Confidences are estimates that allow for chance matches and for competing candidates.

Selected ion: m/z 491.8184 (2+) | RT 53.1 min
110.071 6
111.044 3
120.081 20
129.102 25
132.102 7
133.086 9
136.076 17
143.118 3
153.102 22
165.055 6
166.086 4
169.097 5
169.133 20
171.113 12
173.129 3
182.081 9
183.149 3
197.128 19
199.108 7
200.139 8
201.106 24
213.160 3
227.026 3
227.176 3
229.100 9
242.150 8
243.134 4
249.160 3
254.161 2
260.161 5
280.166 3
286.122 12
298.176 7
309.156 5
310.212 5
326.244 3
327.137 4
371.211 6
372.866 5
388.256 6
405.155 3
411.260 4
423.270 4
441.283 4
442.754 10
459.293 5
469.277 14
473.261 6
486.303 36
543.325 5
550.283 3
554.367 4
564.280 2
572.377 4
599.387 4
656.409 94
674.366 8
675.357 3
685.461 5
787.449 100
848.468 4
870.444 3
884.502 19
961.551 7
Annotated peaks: {"y1 +L": 132.10, "y2 +Q": 260.16, "y3 +K": 388.26, "y4 +A": 459.29, "y5 +L": 572.38, "y6 +L": 685.46, "b2 +TP": 199.11, "b3 +V": 298.18, "b4 +L": 411.26, "y2-H2O": 242.15, "y2-NH3": 243.13, "y4-H2O": 441.28, "b3-H2O": 280.17, "a2": 171.11}
Ranking:
- TPVLLAKQL (0.90)
Modified residues: none; Elemental formula: C46H83N11O12; Theoretical neutral mass: 981.6223 Da; Error: -0.0 ppm; Intensity explained: 12%; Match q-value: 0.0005; Species: Homo sapiens; Neutral mass: 981.622 Da; Stretches of unproven order: T1-P2
Looks chimeric with: VPMGIPRTL, charge 2, m/z 492.29; its peaks: b2 197.13, y4 486.30, y5 599.39, y6 656.41, y7 787.45, y8 884.50

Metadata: Organism(s): Homo sapiens. Recorded for this sample: material: lung tumor tissue; clinical group: non-small cell lung carcinoma; extract: MHC class I immunoprecipitation (W6/32), eluted peptides. Protease treatment was omitted before the peptides were measured. Mass spectrometer: orbitrap.